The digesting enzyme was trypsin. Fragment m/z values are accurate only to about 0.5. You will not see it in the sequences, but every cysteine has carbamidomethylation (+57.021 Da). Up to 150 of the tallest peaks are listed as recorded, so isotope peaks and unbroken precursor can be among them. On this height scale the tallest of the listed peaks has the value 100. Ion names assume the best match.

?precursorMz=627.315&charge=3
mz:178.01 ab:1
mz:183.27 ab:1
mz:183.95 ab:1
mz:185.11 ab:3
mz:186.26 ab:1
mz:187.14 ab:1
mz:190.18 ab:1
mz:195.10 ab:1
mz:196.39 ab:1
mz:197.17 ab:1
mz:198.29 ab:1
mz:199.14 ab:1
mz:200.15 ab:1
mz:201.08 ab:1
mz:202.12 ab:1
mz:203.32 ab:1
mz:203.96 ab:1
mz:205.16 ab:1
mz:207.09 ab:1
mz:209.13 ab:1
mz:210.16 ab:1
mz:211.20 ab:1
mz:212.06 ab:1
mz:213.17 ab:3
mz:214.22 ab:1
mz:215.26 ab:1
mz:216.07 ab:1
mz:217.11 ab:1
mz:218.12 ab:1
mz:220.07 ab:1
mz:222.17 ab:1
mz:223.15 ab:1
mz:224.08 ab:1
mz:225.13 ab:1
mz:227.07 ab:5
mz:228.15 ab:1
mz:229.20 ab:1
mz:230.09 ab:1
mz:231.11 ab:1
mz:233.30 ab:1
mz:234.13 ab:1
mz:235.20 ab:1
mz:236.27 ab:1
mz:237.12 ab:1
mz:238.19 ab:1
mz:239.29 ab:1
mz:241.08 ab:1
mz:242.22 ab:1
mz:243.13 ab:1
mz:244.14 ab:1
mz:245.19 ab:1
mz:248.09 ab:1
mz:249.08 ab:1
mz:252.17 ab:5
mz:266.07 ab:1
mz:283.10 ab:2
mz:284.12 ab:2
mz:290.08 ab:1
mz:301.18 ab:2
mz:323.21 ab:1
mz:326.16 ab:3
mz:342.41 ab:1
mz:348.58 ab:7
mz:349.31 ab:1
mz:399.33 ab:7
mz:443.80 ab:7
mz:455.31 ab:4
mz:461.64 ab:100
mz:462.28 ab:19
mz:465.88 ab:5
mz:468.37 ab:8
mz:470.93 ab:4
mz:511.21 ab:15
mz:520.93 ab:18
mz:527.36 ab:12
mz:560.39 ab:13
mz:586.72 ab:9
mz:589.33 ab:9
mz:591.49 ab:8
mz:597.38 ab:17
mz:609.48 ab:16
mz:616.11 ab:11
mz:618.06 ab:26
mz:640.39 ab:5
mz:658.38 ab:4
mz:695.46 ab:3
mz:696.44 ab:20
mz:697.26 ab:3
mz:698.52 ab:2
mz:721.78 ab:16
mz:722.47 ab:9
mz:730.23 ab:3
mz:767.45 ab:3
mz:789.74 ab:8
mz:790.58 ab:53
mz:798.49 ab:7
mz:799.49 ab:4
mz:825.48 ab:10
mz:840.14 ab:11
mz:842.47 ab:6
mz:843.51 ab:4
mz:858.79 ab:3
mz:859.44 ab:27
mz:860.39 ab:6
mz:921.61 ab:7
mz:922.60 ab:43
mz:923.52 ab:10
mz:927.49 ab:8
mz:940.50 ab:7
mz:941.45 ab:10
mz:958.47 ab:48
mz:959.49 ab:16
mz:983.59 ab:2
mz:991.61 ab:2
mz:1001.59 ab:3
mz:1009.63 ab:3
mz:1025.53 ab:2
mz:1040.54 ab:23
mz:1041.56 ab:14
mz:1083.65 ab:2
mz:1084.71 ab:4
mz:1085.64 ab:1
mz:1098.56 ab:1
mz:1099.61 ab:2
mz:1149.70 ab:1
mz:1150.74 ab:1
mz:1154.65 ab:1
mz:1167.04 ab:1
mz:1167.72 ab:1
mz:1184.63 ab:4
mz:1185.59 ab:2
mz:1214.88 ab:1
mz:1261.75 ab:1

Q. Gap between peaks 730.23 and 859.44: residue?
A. The gap amounts to 129.21; the matching residue is glutamate (E) at residue mass 129.04.

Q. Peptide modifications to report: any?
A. The answer is yes: a heavy SILAC label on K14 and a heavy SILAC label on R15.

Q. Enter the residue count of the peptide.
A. Peptide length = 15 residues.

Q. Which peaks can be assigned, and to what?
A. {"284.12": "b3-NH3+", "301.18": "b3+", "461.64": "y7++", "468.37": "y3+", "511.21": "y8++", "527.36": "y12+++", "589.33": "y14+++", "597.38": "y4+", "640.39": "y10++", "696.44": "y5+", "697.26": "y5+ 13C", "721.78": "y11++", "730.23": "b6+", "790.58": "y12++", "825.48": "y6+", "840.14": "y13++", "859.44": "b7+", "860.39": "b7+ 13C", "922.60": "y7+", "923.52": "y7+ 13C", "940.50": "b8-H2O+", "941.45": "b8-NH3+", "958.47": "b8+", "959.49": "b8+ 13C", "1184.63": "b10+", "1185.59": "b10+ 13C"}

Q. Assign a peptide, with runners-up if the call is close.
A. NSVHYEEVPEVEFK(+8.01)R(+10.01) (0.99)

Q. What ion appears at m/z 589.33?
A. The ion y14+++ accounts for m/z 589.33: the last 14 residues (SVHYEEVPEVEFKR), charge 3+.